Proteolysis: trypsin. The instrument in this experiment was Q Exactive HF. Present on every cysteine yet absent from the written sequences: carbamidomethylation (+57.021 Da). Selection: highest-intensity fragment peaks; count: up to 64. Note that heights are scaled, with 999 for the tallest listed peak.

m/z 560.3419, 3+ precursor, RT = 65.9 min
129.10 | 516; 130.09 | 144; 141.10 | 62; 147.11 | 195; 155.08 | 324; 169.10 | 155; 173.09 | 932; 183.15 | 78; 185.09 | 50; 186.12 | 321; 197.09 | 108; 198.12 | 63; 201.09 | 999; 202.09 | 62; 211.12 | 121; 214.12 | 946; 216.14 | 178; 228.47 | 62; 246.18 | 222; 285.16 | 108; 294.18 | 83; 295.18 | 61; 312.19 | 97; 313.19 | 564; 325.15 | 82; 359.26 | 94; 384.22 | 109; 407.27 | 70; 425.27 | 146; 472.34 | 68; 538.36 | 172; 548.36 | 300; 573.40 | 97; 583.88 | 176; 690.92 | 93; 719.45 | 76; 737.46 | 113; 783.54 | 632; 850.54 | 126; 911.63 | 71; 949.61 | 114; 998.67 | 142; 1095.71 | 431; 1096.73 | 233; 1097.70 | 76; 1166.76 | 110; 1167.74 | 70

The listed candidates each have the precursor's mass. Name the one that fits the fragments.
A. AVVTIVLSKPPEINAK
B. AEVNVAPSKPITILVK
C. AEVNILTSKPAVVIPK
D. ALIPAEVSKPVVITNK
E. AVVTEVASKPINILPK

Option B. The matched b and y ions number 1 for A, 13 for B, 2 for C, 1 for D and 1 for E.

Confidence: 0.99
Peaks accounted for: 201.09 (b(2)) | 214.12 (VN internal) | 173.09 (a(2)) | 783.54 (y(7)) | 313.19 (VNV internal) | 129.10 (y(1)-H2O) | 1095.71 (y(10)) | 186.12 (VN-CO internal) | 548.36 (y(10)++) | 246.18 (y(2)) | 147.11 (y(1)) | 216.14 (SK internal) | 583.88 (y(11)++) | 538.36 (PITIL internal) | 169.10 (AP internal) | 425.27 (PITI internal) | 130.09 (y(1)-NH3) | 998.67 (y(9)) | 1166.76 (y(11)) | 285.16 (NVA internal) | 573.40 (y(5)) | 312.19 (PIT internal) | 359.26 (y(3)) | 294.18 (PIT-H2O internal) | 911.63 (y(8)) | 472.34 (y(4)) | 141.10 (AP-CO internal) | 185.09 (PS internal)